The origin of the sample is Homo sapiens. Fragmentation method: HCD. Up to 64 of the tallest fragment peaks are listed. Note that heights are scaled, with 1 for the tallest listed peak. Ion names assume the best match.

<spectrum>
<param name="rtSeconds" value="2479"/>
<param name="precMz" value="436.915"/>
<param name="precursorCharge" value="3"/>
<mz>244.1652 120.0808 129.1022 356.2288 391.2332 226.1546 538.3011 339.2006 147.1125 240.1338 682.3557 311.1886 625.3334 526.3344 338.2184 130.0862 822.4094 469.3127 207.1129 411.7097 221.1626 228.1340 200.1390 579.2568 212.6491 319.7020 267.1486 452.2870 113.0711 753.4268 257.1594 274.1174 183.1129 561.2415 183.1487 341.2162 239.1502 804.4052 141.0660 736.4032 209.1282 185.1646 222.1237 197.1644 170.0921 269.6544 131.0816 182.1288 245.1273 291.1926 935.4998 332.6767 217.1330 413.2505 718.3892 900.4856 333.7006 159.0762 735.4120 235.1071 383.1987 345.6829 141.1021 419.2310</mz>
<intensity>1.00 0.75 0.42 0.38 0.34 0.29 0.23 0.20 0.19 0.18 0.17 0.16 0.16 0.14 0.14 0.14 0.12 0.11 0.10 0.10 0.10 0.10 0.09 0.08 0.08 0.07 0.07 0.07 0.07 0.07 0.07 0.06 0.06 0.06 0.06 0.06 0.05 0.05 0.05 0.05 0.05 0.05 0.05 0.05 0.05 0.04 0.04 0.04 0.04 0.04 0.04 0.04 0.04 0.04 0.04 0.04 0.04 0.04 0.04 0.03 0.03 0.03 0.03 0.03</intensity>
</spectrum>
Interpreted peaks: 147.11 y1+ +K, 244.17 y2+ +P, 391.23 y3+ +F, 538.30 y4+ +F, 269.65 y4++, 625.33 y5+ +S, 682.36 y6+ +G, 257.16 b2+ +KQ, 356.23 b3+ +V, 469.31 b4+ +I, 526.33 b5+ +G, 129.10 y1-H2O+, 130.09 y1-NH3+, 332.68 y6-H2O++, 383.20 y7-H2O++, 822.41 y8-H2O+, 411.71 y8-H2O++, 935.50 y9-H2O+, 239.15 b2-H2O+, 240.13 b2-NH3+, 120.08 b2-H2O++, 338.22 b3-H2O+, 339.20 b3-NH3+, 452.29 b4-NH3+, 226.15 b4-H2O++, 333.70 b7-H2O++, 753.43 b8-H2O+, 900.49 b9-H2O+, 131.08 internal-GT-CO, 141.07 internal-GT-H2O, 159.08 internal-GT, 200.14 internal-QV-CO, 207.11 internal-SF-CO, 217.13 internal-FP-CO, 228.13 internal-QV, 235.11 internal-SF, 245.13 internal-FP, 341.22 internal-QVI
Peptide call: KQVIGTGSFFPK 99%
Modified residues: none; Calculated mass: 1307.7238 Da; Intensity explained: 80%; Backbone bonds with an ion: 10 of 11; Protein: Four and a half LIM domains protein 1 (FHL1, Q13642); Position in protein: 133-144; Species: Homo sapiens; Observed mass: 1307.723 Da; Stretches of unproven order: K1-Q2